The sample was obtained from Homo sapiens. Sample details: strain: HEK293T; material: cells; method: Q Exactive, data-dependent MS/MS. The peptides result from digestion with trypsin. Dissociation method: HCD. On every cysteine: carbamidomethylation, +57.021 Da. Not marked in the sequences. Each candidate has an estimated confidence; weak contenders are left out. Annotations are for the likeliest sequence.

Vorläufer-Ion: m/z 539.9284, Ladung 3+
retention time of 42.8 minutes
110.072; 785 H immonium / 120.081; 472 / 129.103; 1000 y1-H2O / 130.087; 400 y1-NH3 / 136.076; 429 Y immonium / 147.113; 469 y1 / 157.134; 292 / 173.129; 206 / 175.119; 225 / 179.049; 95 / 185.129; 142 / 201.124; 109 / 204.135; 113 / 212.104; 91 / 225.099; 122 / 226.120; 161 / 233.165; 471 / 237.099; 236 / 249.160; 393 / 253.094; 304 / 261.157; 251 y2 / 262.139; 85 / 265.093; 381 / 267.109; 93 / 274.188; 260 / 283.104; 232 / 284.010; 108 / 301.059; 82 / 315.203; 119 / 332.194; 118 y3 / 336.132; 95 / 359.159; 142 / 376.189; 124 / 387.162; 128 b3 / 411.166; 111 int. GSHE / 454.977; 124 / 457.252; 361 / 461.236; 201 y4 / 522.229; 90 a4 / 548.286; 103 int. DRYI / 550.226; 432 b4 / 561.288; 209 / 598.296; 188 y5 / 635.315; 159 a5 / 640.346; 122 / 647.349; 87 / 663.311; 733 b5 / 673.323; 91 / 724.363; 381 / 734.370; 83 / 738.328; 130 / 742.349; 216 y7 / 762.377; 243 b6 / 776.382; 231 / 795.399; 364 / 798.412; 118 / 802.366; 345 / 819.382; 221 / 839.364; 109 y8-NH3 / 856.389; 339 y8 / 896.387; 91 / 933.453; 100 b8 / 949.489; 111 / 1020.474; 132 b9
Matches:
1. N(deam)DRYIVNGSHEANK [99%]
Mass error: +5.6 ppm; Backbone bonds with an ion: 11 of 13; Source protein: Eukaryotic translation initiation factor 5 (EIF5, P55010); Position in protein: 71-84; Species: Homo sapiens; Precursor neutral mass: 1616.763 Da; Residues whose order the peaks leave open: N1-R3